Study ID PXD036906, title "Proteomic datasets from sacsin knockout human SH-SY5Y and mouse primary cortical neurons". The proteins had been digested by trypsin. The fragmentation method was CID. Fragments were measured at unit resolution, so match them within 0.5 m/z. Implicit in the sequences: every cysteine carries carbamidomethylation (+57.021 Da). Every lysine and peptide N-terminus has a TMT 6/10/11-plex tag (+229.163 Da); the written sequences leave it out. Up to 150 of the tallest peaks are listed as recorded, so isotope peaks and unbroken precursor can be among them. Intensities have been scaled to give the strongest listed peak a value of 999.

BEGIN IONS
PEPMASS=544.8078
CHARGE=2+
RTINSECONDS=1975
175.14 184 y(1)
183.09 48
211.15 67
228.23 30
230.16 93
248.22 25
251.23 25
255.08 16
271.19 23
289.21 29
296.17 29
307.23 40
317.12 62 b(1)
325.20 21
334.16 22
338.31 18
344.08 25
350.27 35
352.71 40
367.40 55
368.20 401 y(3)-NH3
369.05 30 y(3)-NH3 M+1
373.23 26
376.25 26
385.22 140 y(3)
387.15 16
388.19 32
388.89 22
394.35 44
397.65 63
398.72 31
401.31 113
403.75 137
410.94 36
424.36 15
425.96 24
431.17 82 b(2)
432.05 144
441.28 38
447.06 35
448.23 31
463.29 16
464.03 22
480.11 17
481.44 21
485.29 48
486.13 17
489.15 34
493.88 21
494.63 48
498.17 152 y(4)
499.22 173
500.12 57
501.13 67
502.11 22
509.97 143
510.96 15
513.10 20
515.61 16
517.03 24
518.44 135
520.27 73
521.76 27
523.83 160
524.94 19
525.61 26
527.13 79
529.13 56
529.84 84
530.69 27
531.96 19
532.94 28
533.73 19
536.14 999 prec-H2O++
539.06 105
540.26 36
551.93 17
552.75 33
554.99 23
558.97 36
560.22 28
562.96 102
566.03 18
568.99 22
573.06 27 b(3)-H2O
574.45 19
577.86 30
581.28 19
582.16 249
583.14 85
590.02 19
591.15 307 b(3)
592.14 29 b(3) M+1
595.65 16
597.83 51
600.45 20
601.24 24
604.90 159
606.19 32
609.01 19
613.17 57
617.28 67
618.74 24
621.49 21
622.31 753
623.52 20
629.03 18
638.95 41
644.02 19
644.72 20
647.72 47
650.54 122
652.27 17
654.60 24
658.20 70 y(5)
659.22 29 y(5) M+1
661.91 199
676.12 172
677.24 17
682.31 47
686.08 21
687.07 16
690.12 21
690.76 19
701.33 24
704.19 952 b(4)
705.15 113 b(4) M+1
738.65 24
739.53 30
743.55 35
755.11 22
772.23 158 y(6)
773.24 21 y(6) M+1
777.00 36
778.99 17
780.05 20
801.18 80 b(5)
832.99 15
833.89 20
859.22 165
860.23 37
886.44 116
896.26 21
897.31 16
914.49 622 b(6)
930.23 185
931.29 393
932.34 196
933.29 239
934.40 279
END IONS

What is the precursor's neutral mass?
Neutral mass: 1087.601 Da; formula: (m/z − 1.00728) × 2.

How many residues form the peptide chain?
Number of residues: 7.

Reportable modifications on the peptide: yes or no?
No, none to report.

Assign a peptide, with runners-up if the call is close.
SNCLPLR
Confidence: 0.99

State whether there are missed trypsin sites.
Missed cleavages: none.

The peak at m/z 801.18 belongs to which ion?
The ion at m/z 801.18 is b(5), corresponding to the first 5 residues (SNCLP), charge 1+.

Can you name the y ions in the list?
y1, y3, y4, y5 and y6.

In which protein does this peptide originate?
Plexin-A4 (Plxna4, Q80UG2), residues 1739 to 1745 (other genes whose proteins hold it: 3).